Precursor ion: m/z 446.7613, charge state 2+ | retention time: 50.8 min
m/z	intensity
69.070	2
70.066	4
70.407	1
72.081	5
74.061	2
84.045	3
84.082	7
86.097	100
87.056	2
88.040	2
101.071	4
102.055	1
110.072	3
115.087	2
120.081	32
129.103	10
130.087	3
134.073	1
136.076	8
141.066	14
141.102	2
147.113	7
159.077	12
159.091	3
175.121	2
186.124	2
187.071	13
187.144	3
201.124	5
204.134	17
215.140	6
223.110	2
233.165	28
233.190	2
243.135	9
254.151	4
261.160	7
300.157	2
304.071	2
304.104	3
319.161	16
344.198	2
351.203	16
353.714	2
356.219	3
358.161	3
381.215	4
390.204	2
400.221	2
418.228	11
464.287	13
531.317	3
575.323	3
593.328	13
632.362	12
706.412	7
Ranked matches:
1. LFTIVN(+0.98)GK [low, 50%]
2. LFTLVN(+0.98)GK [low, 50%]
The I/L forms fit the peaks equally well.
Annotated peaks, taking the likeliest candidate: 72.081 -> immonium V, 74.061 -> immonium T, 84.082 -> immonium K-NH3, 86.097 -> immonium L/I, 120.081 -> immonium F, 129.103 -> y1-H2O, 130.087 -> y1-NH3, 147.113 -> y1, 186.124 -> y2-H2O, 187.144 -> int. TI-CO, 204.134 -> y2, 215.140 -> int. TI, 233.165 -> a2, 261.160 -> b2, 319.161 -> y3, 344.198 -> b3-H2O, 381.215 -> y7-H2O++, 400.221 -> y4-H2O, 418.228 -> y4, 531.317 -> y5, 632.362 -> y6

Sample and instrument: Taxonomy: Maribacter sp. MAR_2009_72. Sample conditions: strain: MAR_2009_72 (DSM 29384); material: cells; medium: HaHa_100V with 0.3 g/L casamino acids; treatment: galactose; dose: 2 g/L; time: harvest at OD600 0.25. Cleaved with trypsin. Recorded with HCD fragmentation (instrument: Q Exactive HF).